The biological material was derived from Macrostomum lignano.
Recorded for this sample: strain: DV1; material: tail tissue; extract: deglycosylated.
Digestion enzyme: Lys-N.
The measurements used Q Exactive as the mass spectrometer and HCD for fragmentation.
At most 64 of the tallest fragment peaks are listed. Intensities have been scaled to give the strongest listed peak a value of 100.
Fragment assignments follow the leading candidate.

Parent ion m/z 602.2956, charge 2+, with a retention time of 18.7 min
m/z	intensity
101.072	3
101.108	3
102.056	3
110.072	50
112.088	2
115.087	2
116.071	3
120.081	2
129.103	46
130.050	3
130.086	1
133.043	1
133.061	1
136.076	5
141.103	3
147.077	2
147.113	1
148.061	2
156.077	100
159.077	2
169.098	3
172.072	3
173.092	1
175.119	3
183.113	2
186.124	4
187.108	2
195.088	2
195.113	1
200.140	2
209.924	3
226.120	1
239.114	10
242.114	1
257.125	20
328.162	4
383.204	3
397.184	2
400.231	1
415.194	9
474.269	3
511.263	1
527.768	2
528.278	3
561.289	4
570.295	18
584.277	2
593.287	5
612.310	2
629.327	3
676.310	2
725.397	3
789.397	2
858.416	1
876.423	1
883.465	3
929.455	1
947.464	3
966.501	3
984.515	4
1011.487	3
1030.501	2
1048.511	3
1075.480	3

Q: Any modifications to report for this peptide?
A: Yes, it has oxidation on M5.

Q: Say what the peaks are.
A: 101.072 (imm. Q), 101.108 (a1), 110.072 (imm. H), 156.077 (y1), 159.077 (int(SA)), 169.098 (b2-NH3), 172.072 (int(GGG)), 173.092 (int(AT)), 186.124 (b2), 226.120 (b3-NH3), 239.114 (y2-H2O), 257.125 (y2), 328.162 (y3), 383.204 (b5-CH4SO), 397.184 (y4-H2O), 415.194 (y4), 511.263 (b6-CH4SO), 528.278 (y5), 570.295 (precursor-CH4SO²⁺), 593.287 (precursor-H2O²⁺), 612.310 (b7-CH4SO), 629.327 (y6), 676.310 (b7), 725.397 (b8-CH4SO), 789.397 (b8), 858.416 (b9-H2O), 876.423 (b9), 883.465 (b10-CH4SO), 929.455 (b10-H2O), 947.464 (b10), 984.515 (b11-CH4SO), 1011.487 (y11-CH4SO), 1030.501 (b11-H2O), 1048.511 (b11), 1075.480 (y11)

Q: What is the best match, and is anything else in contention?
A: KGGGM[Oxidation]QTISATH
Match confidence: 0.99

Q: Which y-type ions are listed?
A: y1, y2, y3, y4, y5, y6 and y11.

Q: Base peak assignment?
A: What appears at m/z 156.077 is y1, namely the last residue (H), charge 1+.

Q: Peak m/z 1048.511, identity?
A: The peak at m/z 1048.511 belongs to b11, i.e. the first 11 residues (KGGGMQTISAT), charge 1+.